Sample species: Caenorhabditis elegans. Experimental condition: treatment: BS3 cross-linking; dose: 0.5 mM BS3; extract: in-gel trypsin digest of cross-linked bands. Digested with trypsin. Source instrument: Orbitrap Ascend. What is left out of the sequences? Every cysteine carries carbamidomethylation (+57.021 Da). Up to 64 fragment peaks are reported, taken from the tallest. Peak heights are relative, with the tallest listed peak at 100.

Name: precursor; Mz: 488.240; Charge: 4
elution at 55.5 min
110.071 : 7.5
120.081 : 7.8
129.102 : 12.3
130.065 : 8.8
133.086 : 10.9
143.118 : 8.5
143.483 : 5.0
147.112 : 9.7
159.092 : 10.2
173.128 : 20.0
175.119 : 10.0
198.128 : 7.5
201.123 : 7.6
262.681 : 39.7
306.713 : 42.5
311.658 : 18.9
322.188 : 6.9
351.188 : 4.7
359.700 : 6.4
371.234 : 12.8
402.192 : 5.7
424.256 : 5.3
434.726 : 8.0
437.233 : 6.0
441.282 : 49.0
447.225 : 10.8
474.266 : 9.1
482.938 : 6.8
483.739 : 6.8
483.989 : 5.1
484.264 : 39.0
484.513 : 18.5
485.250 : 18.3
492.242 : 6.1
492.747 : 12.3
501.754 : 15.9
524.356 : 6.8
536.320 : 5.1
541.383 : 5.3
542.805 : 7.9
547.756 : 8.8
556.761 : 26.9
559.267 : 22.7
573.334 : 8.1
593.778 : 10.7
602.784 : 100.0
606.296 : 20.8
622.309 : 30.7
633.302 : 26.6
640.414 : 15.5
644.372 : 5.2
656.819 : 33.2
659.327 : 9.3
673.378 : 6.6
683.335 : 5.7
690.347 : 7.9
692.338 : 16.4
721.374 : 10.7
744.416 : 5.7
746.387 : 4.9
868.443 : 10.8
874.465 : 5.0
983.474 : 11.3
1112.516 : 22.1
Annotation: 147.112 -> y1 | 536.320 -> y4 | 673.378 -> y5 | 744.416 -> y6 | 437.233 -> y7²⁺ | 501.754 -> y8²⁺ | 559.267 -> y9²⁺ | 602.784 -> y10²⁺ | 402.192 -> y10³⁺ | 659.327 -> y11²⁺ | 447.225 -> b3 | 633.302 -> b4 | 746.387 -> b5 | 129.102 -> y1-H2O | 492.747 -> y8-H2O²⁺ | 593.778 -> y10-H2O²⁺ | 143.118 -> a1 | 483.739 -> parent-H2O⁴⁺ | 483.989 -> parent-NH3⁴⁺ | 110.071 -> imm(H) | 120.081 -> imm(F) | 159.092 -> imm(W)
Sequence: [Acetyl]-KFEWLSDEEAHFNKK
Probability: 40%
Next best: K[Acetyl]FEWLSDEEAHFNKK, probability 35%
The fragments leave the site open.
Neutral mass: 1948.931 Da